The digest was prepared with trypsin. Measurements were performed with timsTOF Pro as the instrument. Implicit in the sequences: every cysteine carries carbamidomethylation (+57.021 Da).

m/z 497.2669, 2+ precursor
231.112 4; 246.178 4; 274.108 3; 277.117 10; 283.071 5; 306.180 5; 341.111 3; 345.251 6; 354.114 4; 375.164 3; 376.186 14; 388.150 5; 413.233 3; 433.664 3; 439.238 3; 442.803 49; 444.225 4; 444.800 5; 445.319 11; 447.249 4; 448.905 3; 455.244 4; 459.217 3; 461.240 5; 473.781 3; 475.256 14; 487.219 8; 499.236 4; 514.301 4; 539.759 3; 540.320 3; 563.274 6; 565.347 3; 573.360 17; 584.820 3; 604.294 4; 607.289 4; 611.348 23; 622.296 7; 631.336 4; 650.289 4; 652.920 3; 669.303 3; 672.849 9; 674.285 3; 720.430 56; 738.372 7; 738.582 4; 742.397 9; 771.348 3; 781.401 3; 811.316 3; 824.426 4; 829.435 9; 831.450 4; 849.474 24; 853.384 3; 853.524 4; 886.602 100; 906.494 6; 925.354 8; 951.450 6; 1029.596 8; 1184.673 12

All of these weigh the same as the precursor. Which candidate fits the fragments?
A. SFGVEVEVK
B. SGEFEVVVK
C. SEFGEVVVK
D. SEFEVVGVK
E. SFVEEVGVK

Final answer: B, SGEFEVVVK.

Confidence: secure
Labelled peaks:
mz,ion
246.178,y2
345.251,y3
573.360,y5
720.430,y6
849.474,y7
906.494,y8
274.108,b3
831.450,y7-H2O
376.186,internal FEV
475.256,internal FEVV